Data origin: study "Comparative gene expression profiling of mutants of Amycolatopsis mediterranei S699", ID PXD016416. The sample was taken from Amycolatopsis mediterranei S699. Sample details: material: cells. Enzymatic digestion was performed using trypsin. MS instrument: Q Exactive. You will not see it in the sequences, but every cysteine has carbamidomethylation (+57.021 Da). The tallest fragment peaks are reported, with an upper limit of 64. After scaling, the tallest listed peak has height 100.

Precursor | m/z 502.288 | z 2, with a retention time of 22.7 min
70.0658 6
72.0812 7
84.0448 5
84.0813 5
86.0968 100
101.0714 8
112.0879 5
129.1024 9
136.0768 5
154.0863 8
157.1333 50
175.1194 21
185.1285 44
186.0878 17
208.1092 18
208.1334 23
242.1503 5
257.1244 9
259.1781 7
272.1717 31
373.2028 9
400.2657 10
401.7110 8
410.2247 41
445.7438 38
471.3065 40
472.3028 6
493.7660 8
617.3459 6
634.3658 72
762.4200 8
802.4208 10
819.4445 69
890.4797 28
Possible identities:
  IAGQYAKPR - 0.99
Modifications: none
Formula: C45H74N14O12
Calculated monoisotopic mass: 1002.5611 Da
Matched intensity: 90%
Bonds covered: 8 of 8
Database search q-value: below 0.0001
Source protein: Phospho-2-dehydro-3-deoxyheptonate aldolase (RAM_11765, A0A9R0U7Q0)
Position in protein: 124-132
Protein's organism: Amycolatopsis mediterranei
Neutral mass: 1002.561 Da
Fragment ions: 86.0968: Imm-L/I, 634.3658: y5, 819.4445: y7, 157.1333: a2, 185.1285: b2, 410.2247: y7²⁺, 471.3065: y4, 445.7438: y8²⁺, 272.1717: y2, 890.4797: y8, 175.1194: y1, 186.0878: GQ internal, 400.2657: y3, 802.4208: y7-NH3, 257.1244: AGQ internal, 373.2028: y6-NH3²⁺, 101.0714: Imm-Q, 762.4200: y6, 401.7110: y7-NH3²⁺, 493.7660: prec-NH3²⁺, 70.0658: Imm-P, 617.3459: y5-NH3, 84.0813: Imm-K-NH3, 242.1503: b3, 112.0879: Imm-R-NH3, 136.0768: Imm-Y, 84.0448: Imm-Q-NH3